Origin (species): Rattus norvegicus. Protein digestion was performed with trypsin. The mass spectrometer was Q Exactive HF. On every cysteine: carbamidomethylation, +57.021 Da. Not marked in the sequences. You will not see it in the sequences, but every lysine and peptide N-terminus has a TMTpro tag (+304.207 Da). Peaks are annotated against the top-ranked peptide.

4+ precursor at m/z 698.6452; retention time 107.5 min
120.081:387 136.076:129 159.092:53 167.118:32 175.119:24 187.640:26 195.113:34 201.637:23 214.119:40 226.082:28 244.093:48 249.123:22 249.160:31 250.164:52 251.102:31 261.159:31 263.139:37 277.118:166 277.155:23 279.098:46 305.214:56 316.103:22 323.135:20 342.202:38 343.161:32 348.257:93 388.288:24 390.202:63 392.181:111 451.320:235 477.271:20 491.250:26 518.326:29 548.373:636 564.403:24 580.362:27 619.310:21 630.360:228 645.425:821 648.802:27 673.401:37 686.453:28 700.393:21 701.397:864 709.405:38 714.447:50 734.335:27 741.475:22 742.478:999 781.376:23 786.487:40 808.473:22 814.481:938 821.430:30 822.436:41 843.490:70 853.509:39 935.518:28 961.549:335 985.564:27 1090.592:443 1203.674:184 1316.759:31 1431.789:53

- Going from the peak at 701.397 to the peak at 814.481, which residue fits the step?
  Gap 113.084: leucine or isoleucine (L/I), residue mass 113.084.

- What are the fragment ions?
  451.320 → y1 +K
548.373 → y2 +P
645.425 → y3 +P
742.478 → y4 +P
985.564 → y6 +NE
630.360 → b3 +PPM
701.397 → b4 +A
814.481 → b5 +I
961.549 → b6 +F
1090.592 → b7 +E
1203.674 → b8 +L
1316.759 → b9 +L
1431.789 → b10 +D
853.509 → y5-H2O
673.401 → a4
786.487 → a5
167.118 → internal-PP-CO
195.113 → internal-PP
214.119 → internal-VN
226.082 → internal-NE-H2O
244.093 → internal-NE
249.123 → internal-FE-CO
249.160 → internal-YI-CO
251.102 → internal-DY-CO
261.159 → internal-IF
277.118 → internal-FE
277.155 → internal-YI
279.098 → internal-DY
342.202 → internal-LLD
343.161 → internal-VNE
390.202 → internal-IFE
392.181 → internal-LDY
491.250 → internal-DYIV
120.081 → immonium F
136.076 → immonium Y
305.214 → intact tag

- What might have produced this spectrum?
  PPMAIFELLDYIVNEPPPK
Confidence in the match: 99%
Could also be: none close

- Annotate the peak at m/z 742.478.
  The peak at m/z 742.478 is assigned to y4, which represents the last 4 residues (PPPK), charge 1+.